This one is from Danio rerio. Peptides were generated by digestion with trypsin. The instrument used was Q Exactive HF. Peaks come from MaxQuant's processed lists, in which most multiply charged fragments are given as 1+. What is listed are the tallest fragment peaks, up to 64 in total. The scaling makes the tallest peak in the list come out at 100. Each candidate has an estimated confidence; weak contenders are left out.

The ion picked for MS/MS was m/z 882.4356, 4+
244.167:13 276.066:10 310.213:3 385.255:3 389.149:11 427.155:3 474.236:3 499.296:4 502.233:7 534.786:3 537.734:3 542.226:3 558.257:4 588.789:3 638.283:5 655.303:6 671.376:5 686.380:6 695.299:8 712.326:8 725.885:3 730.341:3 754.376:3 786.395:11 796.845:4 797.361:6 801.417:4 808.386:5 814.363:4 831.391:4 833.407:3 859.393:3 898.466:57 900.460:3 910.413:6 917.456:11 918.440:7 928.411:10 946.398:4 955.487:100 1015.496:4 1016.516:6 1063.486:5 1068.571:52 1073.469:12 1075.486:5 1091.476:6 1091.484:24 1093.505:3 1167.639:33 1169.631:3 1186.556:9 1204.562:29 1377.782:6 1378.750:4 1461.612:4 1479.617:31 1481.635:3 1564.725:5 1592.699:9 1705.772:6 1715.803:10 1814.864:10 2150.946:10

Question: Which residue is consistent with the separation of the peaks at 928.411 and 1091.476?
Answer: The gap amounts to 163.065; the matching residue is tyrosine (Y) at residue mass 163.063.

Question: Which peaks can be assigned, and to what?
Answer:
* 244.17 = y2 +PK
* 686.38 = y6
* 801.42 = y7 +D
* 898.47 = y8 +P
* 955.49 = y9 +G
* 1068.57 = y10 +L
* 534.79 = y10^2+
* 1167.64 = y11 +V
* 1377.78 = y13 +PI
* 814.36 = b7
* 928.41 = b8 +N
* 1091.48 = b9 +Y
* 1204.56 = b10 +L
* 1479.62 = b12 +C[+57.0215]D
* 1592.70 = b13 +L
* 796.85 = b13^2+
* 1705.77 = b14 +I
* 1075.49 = b18^2+
* 910.41 = b8-H2O
* 1073.47 = b9-H2O
* 537.73 = b9-NH3^2+
* 1186.56 = b10-H2O
* 1461.61 = b12-H2O
* 1063.49 = a9
* 276.07 = C[+57.0215]D internal
* 310.21 = PIV internal
* 389.15 = LC[+57.0215]D internal
* 502.23 = LC[+57.0215]DL internal
* 655.30 = PDNTNL internal

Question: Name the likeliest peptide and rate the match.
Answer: EEAVHTFNYLC[+57.0215]DLIESNNPIVLGPDNTNLPK
Confidence: 99%

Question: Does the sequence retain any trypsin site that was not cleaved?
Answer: No missed sites.